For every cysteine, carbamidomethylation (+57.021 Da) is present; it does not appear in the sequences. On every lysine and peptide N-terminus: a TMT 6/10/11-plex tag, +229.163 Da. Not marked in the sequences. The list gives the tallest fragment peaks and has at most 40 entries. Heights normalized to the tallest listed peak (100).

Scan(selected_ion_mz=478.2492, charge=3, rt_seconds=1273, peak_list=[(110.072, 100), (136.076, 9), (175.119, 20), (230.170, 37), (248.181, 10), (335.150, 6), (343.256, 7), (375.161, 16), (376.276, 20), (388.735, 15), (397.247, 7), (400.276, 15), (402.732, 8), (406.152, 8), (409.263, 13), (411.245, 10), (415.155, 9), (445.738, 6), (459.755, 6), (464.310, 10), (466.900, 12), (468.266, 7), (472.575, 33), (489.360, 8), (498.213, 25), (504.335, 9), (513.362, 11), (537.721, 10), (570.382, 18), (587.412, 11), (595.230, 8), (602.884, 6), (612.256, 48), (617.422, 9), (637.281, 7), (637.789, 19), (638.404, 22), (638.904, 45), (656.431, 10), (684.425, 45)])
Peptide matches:
1) LGLGNHNYCR	confident, 99%
Modifications: only the fixed ones
Elemental formula: C58[13C]4H98N19[15N]O17S
Calculated monoisotopic mass: 1431.7244 Da
Precursor mass error: +1.0 ppm
Backbone bonds with an ion: 9 of 9
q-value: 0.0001
Organism: Rattus norvegicus
Explained peaks: H immonium (110.07), Y immonium (136.08), y1 (175.12), intact tag (230.17), y2 (335.15), b1 (343.26), y5 2+ (375.16), b2 (400.28), b6-NH3 2+ (402.73), b6 2+ (411.25), b7-NH3 2+ (459.76), b7 2+ (468.27), precursor-NH3 3+ (472.58), y3 (498.21), b3 (513.36), b4 (570.38), y4-NH3 (595.23), y4 (612.26), a5 (656.43), b5 (684.43)

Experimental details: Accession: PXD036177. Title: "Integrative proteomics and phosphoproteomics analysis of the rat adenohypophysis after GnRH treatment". The sample comes from Rattus norvegicus. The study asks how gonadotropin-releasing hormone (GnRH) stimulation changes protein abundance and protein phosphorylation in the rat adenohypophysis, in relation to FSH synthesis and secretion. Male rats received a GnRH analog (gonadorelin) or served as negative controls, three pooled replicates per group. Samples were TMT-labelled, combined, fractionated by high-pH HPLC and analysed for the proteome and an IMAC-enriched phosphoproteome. Experimental condition: material: adenohypophysis; multiplexed conditions: negative control and GnRH (gonadorelin) treated. The peptides come from proteins digested with trypsin. These are HCD spectra acquired on Q Exactive HF.